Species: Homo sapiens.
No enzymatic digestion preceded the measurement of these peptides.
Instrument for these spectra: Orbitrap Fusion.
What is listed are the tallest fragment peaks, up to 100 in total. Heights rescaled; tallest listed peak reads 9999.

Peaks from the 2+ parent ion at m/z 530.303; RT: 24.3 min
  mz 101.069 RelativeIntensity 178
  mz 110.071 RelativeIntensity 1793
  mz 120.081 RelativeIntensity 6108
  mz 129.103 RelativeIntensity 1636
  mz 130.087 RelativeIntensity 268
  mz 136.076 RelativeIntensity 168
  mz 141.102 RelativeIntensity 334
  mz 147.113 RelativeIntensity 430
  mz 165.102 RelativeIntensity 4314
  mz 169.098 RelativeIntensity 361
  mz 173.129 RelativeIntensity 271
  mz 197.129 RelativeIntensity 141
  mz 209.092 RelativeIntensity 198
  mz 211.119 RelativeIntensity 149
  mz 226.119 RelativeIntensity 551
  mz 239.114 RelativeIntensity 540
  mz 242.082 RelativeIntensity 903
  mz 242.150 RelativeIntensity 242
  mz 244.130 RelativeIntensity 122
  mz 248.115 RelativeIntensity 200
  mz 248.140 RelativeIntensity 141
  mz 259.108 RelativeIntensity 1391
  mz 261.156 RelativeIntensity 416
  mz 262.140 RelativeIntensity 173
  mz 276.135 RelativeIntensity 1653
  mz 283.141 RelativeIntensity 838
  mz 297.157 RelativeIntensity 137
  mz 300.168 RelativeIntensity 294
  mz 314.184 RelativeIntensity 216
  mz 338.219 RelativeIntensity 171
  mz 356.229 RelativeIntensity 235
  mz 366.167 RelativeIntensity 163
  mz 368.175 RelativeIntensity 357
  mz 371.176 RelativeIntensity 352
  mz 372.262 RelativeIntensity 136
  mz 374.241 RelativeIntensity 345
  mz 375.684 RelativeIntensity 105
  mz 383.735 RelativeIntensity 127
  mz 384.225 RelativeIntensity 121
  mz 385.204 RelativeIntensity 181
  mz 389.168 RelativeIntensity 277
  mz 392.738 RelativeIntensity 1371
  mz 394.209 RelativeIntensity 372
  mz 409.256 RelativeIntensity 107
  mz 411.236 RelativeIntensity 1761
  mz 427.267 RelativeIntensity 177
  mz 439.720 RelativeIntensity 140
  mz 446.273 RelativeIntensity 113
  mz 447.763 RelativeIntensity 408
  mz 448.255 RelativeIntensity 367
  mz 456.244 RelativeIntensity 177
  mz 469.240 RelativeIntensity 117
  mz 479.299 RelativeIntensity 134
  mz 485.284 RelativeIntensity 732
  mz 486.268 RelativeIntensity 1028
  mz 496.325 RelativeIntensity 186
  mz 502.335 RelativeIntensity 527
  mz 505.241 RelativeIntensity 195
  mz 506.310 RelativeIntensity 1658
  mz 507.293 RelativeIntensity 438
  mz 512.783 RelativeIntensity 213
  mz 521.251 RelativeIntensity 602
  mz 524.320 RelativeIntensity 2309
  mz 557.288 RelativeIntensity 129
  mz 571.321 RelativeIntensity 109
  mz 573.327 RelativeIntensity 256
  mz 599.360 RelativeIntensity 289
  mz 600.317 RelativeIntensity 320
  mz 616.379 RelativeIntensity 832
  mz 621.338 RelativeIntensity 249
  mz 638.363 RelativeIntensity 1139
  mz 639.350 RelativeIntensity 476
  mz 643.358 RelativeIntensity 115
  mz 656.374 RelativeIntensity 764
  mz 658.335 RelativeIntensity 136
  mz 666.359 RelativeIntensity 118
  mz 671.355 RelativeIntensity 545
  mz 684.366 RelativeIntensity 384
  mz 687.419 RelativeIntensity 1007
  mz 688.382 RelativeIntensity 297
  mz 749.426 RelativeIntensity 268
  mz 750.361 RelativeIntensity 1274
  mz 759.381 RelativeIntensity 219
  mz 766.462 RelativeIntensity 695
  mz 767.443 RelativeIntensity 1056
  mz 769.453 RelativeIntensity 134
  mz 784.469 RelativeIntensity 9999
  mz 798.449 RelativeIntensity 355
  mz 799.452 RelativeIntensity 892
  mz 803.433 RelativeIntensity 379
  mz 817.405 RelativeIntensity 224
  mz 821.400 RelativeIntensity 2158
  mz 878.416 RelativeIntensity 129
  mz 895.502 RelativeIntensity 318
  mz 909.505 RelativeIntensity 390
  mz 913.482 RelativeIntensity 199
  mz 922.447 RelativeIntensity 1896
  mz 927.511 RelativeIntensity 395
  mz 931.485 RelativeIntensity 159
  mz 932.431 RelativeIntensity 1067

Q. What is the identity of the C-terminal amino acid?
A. Lysine [K].

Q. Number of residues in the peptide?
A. Peptide length = 9 residues.

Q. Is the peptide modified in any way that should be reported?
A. None.

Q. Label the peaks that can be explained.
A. 147.113: y1 +K | 261.156: y2 +N | 374.241: y3 +L | 502.335: y4 +K | 616.379: y5 +N | 687.419: y6 +A | 784.469: y7 +P | 392.738: y7++ | 276.135: b2 +FQ | 799.452: b7 | 129.103: y1-H2O | 130.087: y1-NH3 | 244.130: y2-NH3 | 356.229: y3-H2O | 767.443: y7-NH3 | 384.225: y7-NH3++ | 895.502: y8-NH3 | 448.255: y8-NH3++ | 259.108: b2-NH3 | 248.140: a2 | 141.102: internal PA-CO | 169.098: internal PA | 226.119: internal QP | 283.141: internal PAN | 297.157: internal QPA | 314.184: internal ANK | 411.236: internal PANK | 427.267: internal ANKL | 524.320: internal PANKL | 638.363: internal PANKLN | 120.081: imm. F

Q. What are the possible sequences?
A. FQPANKLNK 0.99

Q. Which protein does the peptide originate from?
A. Ankyrin repeat and KH domain-containing protein 1 (ANKHD1, Q8IWZ3), residues 1825 to 1833.